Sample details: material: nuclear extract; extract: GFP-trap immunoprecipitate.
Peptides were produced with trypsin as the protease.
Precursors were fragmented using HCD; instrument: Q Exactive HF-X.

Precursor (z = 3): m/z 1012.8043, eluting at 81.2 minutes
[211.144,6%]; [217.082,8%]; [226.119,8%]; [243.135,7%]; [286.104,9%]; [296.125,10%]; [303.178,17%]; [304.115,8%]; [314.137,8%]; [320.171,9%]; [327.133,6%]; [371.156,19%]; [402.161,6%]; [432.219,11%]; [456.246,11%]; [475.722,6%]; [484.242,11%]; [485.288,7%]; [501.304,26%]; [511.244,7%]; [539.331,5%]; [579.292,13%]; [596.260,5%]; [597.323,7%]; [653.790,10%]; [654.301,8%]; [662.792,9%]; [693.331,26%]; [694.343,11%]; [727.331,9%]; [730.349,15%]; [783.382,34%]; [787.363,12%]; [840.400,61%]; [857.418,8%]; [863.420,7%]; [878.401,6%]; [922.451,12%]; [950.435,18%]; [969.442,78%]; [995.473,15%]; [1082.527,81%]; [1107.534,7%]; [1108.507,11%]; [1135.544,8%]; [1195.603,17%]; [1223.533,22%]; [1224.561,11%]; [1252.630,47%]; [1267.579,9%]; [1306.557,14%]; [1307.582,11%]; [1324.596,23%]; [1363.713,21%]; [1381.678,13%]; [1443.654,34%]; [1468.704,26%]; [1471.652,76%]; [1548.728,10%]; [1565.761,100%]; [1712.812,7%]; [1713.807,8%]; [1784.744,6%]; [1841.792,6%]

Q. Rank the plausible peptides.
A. YRSPPEGYASDTFPSEGLLEFNFEQR [0.99]

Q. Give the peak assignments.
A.
internal DT: 217.082
internal LE: 243.135
internal SDT-H2O: 286.104
internal PSE-H2O: 296.125
y2: 303.178
internal SDT: 304.115
internal PSE: 314.137
b2: 320.171
internal PSEG: 371.156
y3: 432.219
b8++: 475.722
internal PSEGL: 484.242
b9++: 511.244
y4: 579.292
internal PSEGLL: 597.323
b12-H2O++: 653.790
b12++: 662.792
y5: 693.331
b6: 730.349
y13++: 783.382
y6: 840.400
b8: 950.435
y7: 969.442
y8: 1082.527
b10: 1108.507
y9: 1195.603
b11: 1223.533
y10: 1252.630
b12-H2O: 1306.557
y11: 1381.678
a13: 1443.654
y12: 1468.704
b13: 1471.652
y13-NH3: 1548.728
y13: 1565.761
y14: 1712.812
y14 isotope: 1713.807
b17: 1841.792